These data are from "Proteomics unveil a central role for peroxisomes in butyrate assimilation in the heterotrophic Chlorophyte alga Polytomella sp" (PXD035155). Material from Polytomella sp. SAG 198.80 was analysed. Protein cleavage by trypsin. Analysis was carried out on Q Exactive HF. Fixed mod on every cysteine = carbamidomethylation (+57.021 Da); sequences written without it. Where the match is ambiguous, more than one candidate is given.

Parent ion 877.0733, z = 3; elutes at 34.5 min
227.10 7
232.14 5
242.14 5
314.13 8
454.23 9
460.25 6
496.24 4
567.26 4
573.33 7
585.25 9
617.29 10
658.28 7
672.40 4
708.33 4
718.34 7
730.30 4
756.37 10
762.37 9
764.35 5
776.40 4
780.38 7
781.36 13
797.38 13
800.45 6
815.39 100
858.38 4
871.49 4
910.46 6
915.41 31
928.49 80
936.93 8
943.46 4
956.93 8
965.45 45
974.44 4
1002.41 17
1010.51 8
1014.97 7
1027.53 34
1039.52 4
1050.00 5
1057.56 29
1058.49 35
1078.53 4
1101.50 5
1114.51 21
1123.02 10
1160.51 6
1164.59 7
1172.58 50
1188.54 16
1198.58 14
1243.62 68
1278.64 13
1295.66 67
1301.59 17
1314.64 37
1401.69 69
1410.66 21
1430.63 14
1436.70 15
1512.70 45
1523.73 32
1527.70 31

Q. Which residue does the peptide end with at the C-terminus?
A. K (lysine).

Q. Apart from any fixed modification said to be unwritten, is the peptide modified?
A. None.

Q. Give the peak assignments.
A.
* 227.10 = int PE
* 314.13 = int PES
* 454.23 = y4
* 617.29 = y5
* 718.34 = y6
* 762.37 = y14^2
* 781.36 = y22^3
* 797.38 = y7-18
* 815.39 = y7
* 910.46 = y8-18
* 928.49 = y8
* 936.93 = y17^2
* 956.93 = y18-17^2
* 965.45 = y18^2
* 1010.51 = y9-17
* 1014.97 = y19^2
* 1027.53 = y9
* 1050.00 = y20-17^2
* 1058.49 = y20^2
* 1114.51 = y21-17^2
* 1123.02 = y21^2
* 1164.59 = y10
* 1278.64 = y11
* 1436.70 = y13
* 1523.73 = y14

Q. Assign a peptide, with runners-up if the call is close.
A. WTPESVGDYASGTNHVLPTYGYSK
Match probability: 0.99
Other possibilities: -